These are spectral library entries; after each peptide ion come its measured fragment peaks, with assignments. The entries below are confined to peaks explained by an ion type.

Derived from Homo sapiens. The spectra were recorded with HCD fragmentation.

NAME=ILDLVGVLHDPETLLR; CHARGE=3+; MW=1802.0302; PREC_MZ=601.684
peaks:
110.07|12 (H immonium)
129.10|16 (internal-VG-CO)
157.10|1 (internal-VG)
175.12|9 (y1)
185.16|3 (internal-LV-CO)
199.11|3 (internal-PE-CO)
199.18|35 (a2)
201.12|12 (internal-LD-CO)
213.16|3 (internal-LV)
223.15|2 (internal-LH-CO)
227.10|1 (internal-PE)
227.17|12 (b2)
229.12|13 (internal-LD)
251.15|6 (internal-LH)
253.09|13 (internal-HD)
256.17|4 (internal-VGV)
270.18|3 (internal-LVG)
271.18|3 (y2-NH3)
288.20|3 (y2)
328.15|1 (internal-PET)
328.19|5 (internal-DLV)
342.20|24 (b3)
364.72|5 (y6^2+)
366.18|6 (internal-LHD)
369.25|3 (internal-LVGV)
385.21|12 (internal-DLVG)
401.29|3 (y3)
407.24|3 (internal-GVLH)
427.29|1 (a4)
441.27|1 (internal-LDLV)
455.29|1 (b4)
490.76|16 (y8^2+)
502.33|16 (y4)
547.30|10 (y9^2+)
596.84|2 (y10^2+)
616.34|1 (y11-H2O^2+)
625.35|29 (y11^2+)
631.38|5 (y5)
674.88|19 (y12^2+)
728.43|100 (y6)
731.43|12 (y13^2+)
788.94|27 (y14^2+)
843.46|24 (y7)
845.48|10 (y15^2+)
980.52|27 (y8)
1093.60|19 (y9)
1249.69|11 (y11)
Confidence: high

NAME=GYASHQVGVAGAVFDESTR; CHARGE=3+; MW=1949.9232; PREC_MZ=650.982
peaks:
110.07|3 (H immonium)
120.08|18 (F immonium)
129.07|6 (internal-AG)
129.10|8 (internal-VG-CO)
136.08|22 (Y immonium)
143.12|6 (internal-VA-CO)
157.10|5 (internal-VG)
158.09|4 (y1-NH3)
171.11|2 (internal-VA)
175.12|11 (y1)
193.10|11 (a2)
200.10|9 (internal-AGA)
219.15|8 (internal-VF-CO)
221.09|3 (b2)
225.10|2 (internal-SH)
228.13|7 (internal-QV)
235.11|3 (internal-YA)
247.14|6 (internal-VF)
259.14|2 (y2-NH3)
263.10|5 (internal-FD)
266.12|4 (internal-HQ)
276.17|6 (y2)
292.13|2 (b3)
299.17|2 (internal-VAGA)
346.17|3 (y3-NH3)
353.16|2 (internal-SHQ)
363.20|21 (y3)
377.67|3 (y6^2+)
422.21|3 (internal-HQVG)
424.19|2 (internal-ASHQ)
441.22|2 (b9-H2O^2+)
450.22|2 (b9^2+)
474.23|9 (y4-H2O)
485.74|2 (b10^2+)
486.24|3 (b10^2+ M+1)
491.23|3 (y9^2+)
491.74|4 (y9^2+ M+1)
492.24|53 (y4)
505.24|3 (b11-H2O^2+)
514.25|5 (b11^2+)
549.77|4 (b12^2+)
589.25|3 (y5-H2O)
607.27|56 (y5)
644.28|8 (b6)
737.31|3 (y6-NH3)
743.35|9 (b7)
754.34|100 (y6)
800.37|13 (b8)
853.40|23 (y7)
899.43|11 (b9)
924.44|5 (y8)
970.48|4 (b10)
981.46|17 (y9)
1027.50|7 (b11)
1052.50|6 (y10)
1098.53|14 (b12)
Confidence: high

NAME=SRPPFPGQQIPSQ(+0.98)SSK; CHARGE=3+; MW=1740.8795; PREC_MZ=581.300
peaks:
120.08|4 (F immonium)
129.10|1 (y1-H2O)
147.11|1 (y1)
155.08|1 (internal-PG)
185.09|1 (internal-PS)
186.09|3 (internal-GQ)
227.11|8 (b2-NH3)
242.15|1 (internal-QI)
244.14|8 (b2)
283.14|9 (internal-PGQ)
317.66|5 (y6^2+)
321.18|4 (y3)
341.19|1 (b3)
342.18|3 (internal-PPF)
401.17|1 (internal-PSQ(+0.98)S)
411.20|7 (internal-PGQQ)
434.23|4 (b8^2+)
450.22|1 (y4)
488.20|1 (internal-PSQ(+0.98)SS)
489.25|1 (b9-H2O^2+)
489.75|1 (b9-NH3^2+)
498.26|8 (b9^2+)
524.29|2 (internal-PGQQI)
537.25|4 (y5)
554.80|12 (b10^2+)
557.32|8 (a5)
579.29|4 (y11^2+)
585.32|42 (b5)
616.29|5 (y6-H2O)
634.30|100 (y6)
692.34|4 (y13-H2O^2+)
739.39|4 (b7)
747.39|16 (y7)
749.88|1 (y14^2+)
858.42|5 (y8-NH3)
875.44|7 (y8)
995.51|13 (b9)
1060.53|3 (y10)
1108.59|4 (b10)
Confidence: high

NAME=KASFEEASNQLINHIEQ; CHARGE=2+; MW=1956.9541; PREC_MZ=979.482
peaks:
147.08|18 (y1)
200.14|19 (b2)
223.16|11 (internal-HI-CO)
224.12|11 (internal-NH-CO)
251.15|16 (internal-HI)
252.11|18 (internal-NH)
258.11|12 (y2-H2O)
287.17|11 (b3)
365.19|27 (internal-INH)
434.24|10 (b4)
478.28|9 (internal-LINH)
494.24|13 (internal-NHIE)
526.26|41 (y4)
563.28|18 (b5)
603.29|10 (b11^2+)
623.28|10 (y5-NH3)
640.30|59 (y5)
692.32|24 (b6)
735.37|10 (a7)
753.39|26 (y6)
763.37|43 (b7)
776.38|11 (b14-H2O^2+)
776.88|16 (b14-NH3^2+)
785.39|100 (b14^2+)
833.41|13 (b15-NH3^2+)
841.93|53 (b15^2+)
850.39|14 (b8)
866.47|22 (y7)
897.94|19 (b16-NH3^2+)
906.45|75 (b16^2+)
964.44|14 (b9)
970.48|33 (precursor-H2O^2+)
970.97|71 (precursor-NH3^2+)
1075.47|9 (b10-NH3)
1092.49|27 (b10)
1108.58|17 (y9)
1177.59|10 (y10-H2O)
1178.59|12 (y10-NH3)
1188.56|9 (b11-NH3)
1195.61|36 (y10)
1205.58|42 (b11)
1249.62|14 (y11-NH3)
1266.64|39 (y11)
1301.64|11 (b12-NH3)
1318.66|57 (b12)
1378.67|9 (y12-NH3)
1395.69|25 (y12)
1415.69|9 (b13-NH3)
1432.71|68 (b13)
1524.73|16 (y13)
1758.83|20 (y15)
1829.85|9 (y16)
Confidence: high